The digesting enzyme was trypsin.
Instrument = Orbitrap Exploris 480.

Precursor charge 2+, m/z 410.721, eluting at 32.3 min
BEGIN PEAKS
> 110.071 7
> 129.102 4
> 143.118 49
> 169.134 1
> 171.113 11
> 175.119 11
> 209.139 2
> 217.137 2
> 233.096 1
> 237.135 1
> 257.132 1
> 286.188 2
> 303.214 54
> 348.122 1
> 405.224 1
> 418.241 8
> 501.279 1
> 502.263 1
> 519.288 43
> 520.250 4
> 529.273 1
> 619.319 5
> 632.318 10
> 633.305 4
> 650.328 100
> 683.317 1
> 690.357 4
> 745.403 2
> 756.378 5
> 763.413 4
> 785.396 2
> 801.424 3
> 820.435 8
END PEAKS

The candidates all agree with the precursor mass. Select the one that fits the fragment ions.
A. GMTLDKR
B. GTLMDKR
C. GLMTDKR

C, that is, GLMTDKR.

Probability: 0.99
What each peak is:
m/z 143.118: a2
m/z 171.113: b2
m/z 175.119: y1
m/z 233.096: internal MT
m/z 286.188: y2-NH3
m/z 303.214: y2
m/z 348.122: internal MTD
m/z 418.241: y3
m/z 501.279: y4-H2O
m/z 502.263: y4-NH3
m/z 519.288: y4
m/z 632.318: y5-H2O
m/z 633.305: y5-NH3
m/z 650.328: y5
m/z 745.403: y6-H2O
m/z 763.413: y6
m/z 820.435: prec